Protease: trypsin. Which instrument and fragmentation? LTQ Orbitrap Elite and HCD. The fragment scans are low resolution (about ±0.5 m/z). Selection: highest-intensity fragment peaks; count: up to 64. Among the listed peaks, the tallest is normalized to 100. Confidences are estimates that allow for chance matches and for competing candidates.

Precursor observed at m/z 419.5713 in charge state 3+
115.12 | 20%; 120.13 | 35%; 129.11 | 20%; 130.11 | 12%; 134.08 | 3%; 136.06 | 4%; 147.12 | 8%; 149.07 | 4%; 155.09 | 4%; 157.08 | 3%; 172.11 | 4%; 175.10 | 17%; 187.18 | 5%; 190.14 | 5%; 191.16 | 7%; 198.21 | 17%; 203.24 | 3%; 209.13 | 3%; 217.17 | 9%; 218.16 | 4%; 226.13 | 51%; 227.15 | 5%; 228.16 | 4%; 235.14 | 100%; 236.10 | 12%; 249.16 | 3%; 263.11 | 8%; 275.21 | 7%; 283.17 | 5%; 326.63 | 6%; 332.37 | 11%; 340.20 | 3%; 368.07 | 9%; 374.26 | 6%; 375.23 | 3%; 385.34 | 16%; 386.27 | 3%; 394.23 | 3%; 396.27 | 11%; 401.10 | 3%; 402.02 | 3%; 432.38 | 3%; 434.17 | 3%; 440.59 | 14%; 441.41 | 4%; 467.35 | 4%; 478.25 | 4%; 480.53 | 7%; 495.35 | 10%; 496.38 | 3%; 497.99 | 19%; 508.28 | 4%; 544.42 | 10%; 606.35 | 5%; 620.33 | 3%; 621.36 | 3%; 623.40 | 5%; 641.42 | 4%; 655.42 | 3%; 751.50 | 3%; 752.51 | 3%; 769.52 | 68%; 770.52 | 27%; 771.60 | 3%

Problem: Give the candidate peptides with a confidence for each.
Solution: DFPQPQGLVKK (confidence 0.99)

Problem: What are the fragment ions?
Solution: {"147.12": "y1", "275.21": "y2", "374.26": "y3", "544.42": "y5", "769.52": "y7", "385.34": "y7++", "497.99": "y9++", "263.11": "b2", "129.11": "y1-H2O", "235.14": "a2", "120.13": "imm(F)", "770.52": "y7 isotope"}

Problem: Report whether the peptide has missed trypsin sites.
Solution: 1; cleavage was missed after K10.

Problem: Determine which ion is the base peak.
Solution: The ion observed at m/z 235.14 is a2. It represents the first 2 residues (DF), charge 1+, minus CO.